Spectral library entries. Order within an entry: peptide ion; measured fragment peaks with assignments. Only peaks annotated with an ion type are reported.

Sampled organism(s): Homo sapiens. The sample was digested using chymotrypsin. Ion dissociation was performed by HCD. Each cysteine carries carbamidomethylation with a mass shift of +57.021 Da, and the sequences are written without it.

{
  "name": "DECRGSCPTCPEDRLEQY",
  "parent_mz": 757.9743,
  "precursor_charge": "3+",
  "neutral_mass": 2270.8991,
  "masses": [171.113,181.097,182.081,199.108,217.082,245.077,292.129,293.113,310.140,341.128,359.138,516.738,523.195,525.249,532.201,561.208,603.211,605.264,612.216,705.262,708.368,740.358,823.395,837.297,847.281,848.273,860.828,861.329,865.293,917.373,952.436,981.890,1031.478,1032.465,1035.398,1045.383,1045.920,1049.489,1063.393,1195.427,1209.520,1223.423,1310.569,1407.617],
  "heights": [46,58,157,53,42,31,70,97,34,63,35,30,56,61,72,32,27,31,31,112,57,72,111,75,38,27,46,55,515,48,72,286,32,89,55,164,81,999,143,56,243,115,45,54],
  "annotation": ["PT-CO internal","PT-H2O internal","y1","PT internal","a2","b2","y2-H2O","y2-NH3","y2","CPT-H2O internal","CPT internal","y8-NH3++","b9-H2O++","y8++","b9++","b4","b10-H2O++","y9++","b10++","b6","y5","PEDRLE internal","y6","a7","b7-H2O","b7-NH3","b14++","b14++ 13C","b7","b15++","y7","b16++","y8-H2O","y8-NH3","a9","b9-H2O","b17++","y8","b9","a10","y9","b10","y10","y11"]
}
How sure: 99%

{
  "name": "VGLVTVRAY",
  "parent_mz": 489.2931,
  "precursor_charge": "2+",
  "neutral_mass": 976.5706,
  "masses": [129.102,136.076,143.118,157.097,171.113,173.128,182.081,185.165,201.123,213.160,270.181,357.225,371.229,392.193,409.220,428.261,456.293,508.288,609.336,690.392,708.404,821.488,878.509],
  "heights": [145,76,37,140,44,67,34,129,56,40,310,32,19,47,57,24,25,170,999,36,745,150,573],
  "annotation": ["a2","immonium Y","GL-CO internal","b2","GL internal","VT-CO internal","y1","LV-CO internal","VT internal","LV internal","b3","TVR internal","GLVT internal","y3-NH3","y3","TVRA internal","VTVR internal","y4","y5","y6-H2O","y6","y7","y8"]
}
How sure: 99%